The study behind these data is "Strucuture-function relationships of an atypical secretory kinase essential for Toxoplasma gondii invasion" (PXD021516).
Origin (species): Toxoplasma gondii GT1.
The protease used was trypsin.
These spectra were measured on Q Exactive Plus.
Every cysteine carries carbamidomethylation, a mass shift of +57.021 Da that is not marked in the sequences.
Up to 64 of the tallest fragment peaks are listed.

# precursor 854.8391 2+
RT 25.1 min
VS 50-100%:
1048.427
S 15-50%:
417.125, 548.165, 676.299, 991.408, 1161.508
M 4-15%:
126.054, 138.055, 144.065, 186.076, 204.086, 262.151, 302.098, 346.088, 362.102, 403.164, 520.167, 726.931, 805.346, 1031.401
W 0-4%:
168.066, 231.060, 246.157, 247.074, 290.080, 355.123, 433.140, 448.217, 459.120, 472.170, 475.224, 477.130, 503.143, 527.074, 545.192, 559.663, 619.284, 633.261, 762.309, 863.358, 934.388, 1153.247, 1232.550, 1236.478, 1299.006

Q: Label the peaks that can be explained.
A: 231.06 = int(DD), 247.07 = b2, 262.15 = y2, 302.10 = int(DDA), 346.09 = int(DDD), 362.10 = b3, 417.13 = int(DDDA), 448.22 = y4, 459.12 = b4-18, 477.13 = b4, 548.17 = b5, 619.28 = y6, 676.30 = y7, 805.35 = y8, 934.39 = y9, 991.41 = y10, 1031.40 = y11-17, 1048.43 = y11, 1161.51 = y12, 1232.55 = y13

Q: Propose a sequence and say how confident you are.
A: MDDDAIGGEEGGNGESR
Probability correct: 99%